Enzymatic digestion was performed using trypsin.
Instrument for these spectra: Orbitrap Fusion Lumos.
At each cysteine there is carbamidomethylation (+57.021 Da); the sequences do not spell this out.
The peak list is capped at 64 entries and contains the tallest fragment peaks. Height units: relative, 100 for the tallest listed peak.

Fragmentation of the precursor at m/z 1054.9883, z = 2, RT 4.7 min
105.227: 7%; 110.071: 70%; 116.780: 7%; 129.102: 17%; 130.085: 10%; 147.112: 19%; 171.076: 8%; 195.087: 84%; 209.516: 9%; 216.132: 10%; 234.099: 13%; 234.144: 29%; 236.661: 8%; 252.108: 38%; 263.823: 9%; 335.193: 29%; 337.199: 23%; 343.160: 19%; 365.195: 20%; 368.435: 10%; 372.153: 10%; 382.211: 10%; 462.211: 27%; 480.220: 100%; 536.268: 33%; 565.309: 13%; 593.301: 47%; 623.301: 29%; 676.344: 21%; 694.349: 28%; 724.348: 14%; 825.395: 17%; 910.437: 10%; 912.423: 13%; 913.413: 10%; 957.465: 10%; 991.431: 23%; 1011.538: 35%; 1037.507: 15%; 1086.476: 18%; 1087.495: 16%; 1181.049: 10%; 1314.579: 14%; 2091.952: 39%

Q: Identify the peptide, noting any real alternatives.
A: HGGLDLTTNNSSSTTSSNTSK
P(correct): 0.99

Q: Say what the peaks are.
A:
  110.071 immonium H
  129.102 y1-H2O+
  130.085 y1-NH3+
  147.112 y1+
  195.087 b2+
  216.132 y2-H2O+
  234.099 b3-H2O+
  234.144 y2+
  252.108 b3+
  335.193 y3+
  337.199 a4+
  343.160 int. GGLD
  365.195 b4+
  462.211 b5-H2O+
  480.220 b5+
  536.268 y5+
  565.309 a6+
  593.301 b6+
  623.301 y6+
  676.344 b7-H2O+
  694.349 b7+
  724.348 y7+
  825.395 y8+
  912.423 y9+
  1086.476 y11+
  1314.579 y13+